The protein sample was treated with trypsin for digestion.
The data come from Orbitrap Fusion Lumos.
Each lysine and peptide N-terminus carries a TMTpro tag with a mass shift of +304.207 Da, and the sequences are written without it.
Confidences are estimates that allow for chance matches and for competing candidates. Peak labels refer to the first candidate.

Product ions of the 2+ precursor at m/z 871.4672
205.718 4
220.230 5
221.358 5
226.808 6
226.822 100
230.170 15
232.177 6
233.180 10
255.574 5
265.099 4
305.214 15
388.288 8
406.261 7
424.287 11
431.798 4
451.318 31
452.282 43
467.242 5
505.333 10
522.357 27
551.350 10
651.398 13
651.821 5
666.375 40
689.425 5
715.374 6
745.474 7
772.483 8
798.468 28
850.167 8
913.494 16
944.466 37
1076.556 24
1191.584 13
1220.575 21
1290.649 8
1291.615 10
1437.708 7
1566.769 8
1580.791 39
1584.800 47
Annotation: y1 +K 451.318; y2 +A 522.357; y3 +E 651.398; y4 +F 798.468; y5 +D 913.494; y6 +Y 1076.556; y7 +D 1191.584; y8 +V 1290.649; b1 +F 452.282; b2 +V 551.350; b3 +D 666.375; b5 +YD 944.466; b7 +FE 1220.575; b8 +A 1291.615; y2-NH3 505.333; a1 424.287; tag ion 305.214
Peptide candidates:
#1 FVDYDFEAK: confident
Mods: only the fixed ones | Chemical formula: C70[13C]14H122N12[15N]4O23 | Monoisotopic mass: 1740.9220 Da | Precursor mass error: -1.2 ppm | Share of listed intensity explained: 52% | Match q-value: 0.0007 | Source protein: Large ribosomal subunit protein bL17 (rplQ, Q6MJ37) | Species: Bdellovibrio bacteriovorus | Observed mass: 1740.920 Da | Stretches of unproven order: none